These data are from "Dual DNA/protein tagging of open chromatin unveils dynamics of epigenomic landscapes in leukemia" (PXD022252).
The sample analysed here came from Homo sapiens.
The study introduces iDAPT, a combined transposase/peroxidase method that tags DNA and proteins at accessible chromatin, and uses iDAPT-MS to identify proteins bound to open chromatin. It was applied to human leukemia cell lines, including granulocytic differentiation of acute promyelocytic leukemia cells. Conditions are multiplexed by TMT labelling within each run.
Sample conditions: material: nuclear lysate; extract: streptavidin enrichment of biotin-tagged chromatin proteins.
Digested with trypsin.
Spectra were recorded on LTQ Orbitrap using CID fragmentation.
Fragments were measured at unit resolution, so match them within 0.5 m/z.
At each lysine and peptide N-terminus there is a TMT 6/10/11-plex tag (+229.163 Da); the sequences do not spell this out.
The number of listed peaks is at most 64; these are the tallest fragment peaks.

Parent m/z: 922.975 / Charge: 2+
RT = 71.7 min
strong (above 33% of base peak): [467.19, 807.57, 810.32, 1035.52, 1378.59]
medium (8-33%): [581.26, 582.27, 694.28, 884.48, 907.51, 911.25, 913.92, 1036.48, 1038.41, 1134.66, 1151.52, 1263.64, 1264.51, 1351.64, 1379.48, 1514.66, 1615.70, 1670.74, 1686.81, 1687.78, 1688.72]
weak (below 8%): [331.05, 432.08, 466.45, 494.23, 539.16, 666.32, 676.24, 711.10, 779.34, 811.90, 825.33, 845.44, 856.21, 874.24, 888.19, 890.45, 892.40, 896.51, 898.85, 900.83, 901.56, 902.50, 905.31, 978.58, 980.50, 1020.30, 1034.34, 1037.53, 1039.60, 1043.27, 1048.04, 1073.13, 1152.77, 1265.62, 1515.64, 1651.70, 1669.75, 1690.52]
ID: TYSLLLDVEDYER 0.99
PTMs: only the fixed ones | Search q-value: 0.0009 | Taxon: Homo sapiens | Stretches of unproven order: L6-D7, Y11-E12
Peak identities:
- 331.05: b1
- 467.19: y3
- 494.23: b2
- 581.26: b3
- 666.32: a4
- 694.28: b4
- 711.10: y5
- 807.57: b5
- 810.32: y6
- 913.92: p-H2O++
- 1035.52: b7
- 1036.48: b7 iso1
- 1038.41: y8
- 1039.60: y8 iso1
- 1134.66: b8
- 1151.52: y9
- 1263.64: b9
- 1264.51: y10
- 1265.62: y10 iso1
- 1351.64: y11
- 1378.59: b10
- 1379.48: b10 iso1
- 1514.66: y12
- 1515.64: y12 iso1
- 1670.74: b12